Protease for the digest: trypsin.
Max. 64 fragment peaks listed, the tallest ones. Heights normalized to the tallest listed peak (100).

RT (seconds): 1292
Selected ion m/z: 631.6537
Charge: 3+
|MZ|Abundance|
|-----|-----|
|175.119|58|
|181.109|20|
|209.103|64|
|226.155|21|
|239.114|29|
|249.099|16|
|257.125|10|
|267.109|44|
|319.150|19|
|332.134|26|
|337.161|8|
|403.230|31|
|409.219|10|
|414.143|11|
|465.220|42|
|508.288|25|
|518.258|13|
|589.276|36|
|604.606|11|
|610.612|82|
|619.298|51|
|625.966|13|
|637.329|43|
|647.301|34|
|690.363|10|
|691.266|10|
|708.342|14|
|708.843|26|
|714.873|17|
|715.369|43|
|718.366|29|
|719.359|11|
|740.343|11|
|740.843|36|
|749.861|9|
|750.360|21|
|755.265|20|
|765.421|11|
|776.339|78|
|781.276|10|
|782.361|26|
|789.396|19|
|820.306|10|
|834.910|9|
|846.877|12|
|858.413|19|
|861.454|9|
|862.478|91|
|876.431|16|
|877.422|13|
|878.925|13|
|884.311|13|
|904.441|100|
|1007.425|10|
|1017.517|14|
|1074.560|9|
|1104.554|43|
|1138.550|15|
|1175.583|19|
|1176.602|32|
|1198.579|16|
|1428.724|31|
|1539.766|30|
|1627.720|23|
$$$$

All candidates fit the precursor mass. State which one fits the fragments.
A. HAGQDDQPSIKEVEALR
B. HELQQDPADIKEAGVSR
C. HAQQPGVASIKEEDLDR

The peptide is HAQQPGVASIKEEDLDR (C). Per candidate, the matched b and y ions number 3 for A, 2 for B and 18 for C.

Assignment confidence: almost certain, 99%
Labelled peaks: 904.441 [y7], 776.339 [y6], 209.103 [b2], 175.119 [y1], 619.298 [b6], 1104.554 [y9], 465.220 [b4], 647.301 [y5], 403.230 [y3], 1428.724 [y13], 1539.766 [y14-NH3], 718.366 [b7], 181.109 [a2], 789.396 [b8], 858.413 [b9-H2O], 1175.583 [y10], 319.150 [b3-H2O], 714.873 [y13²⁺], 876.431 [b9], 1017.517 [y8], 518.258 [y4], 625.966 [precursor-NH3³⁺], 257.125 [internal QQ], 690.363 [a7], 337.161 [b3]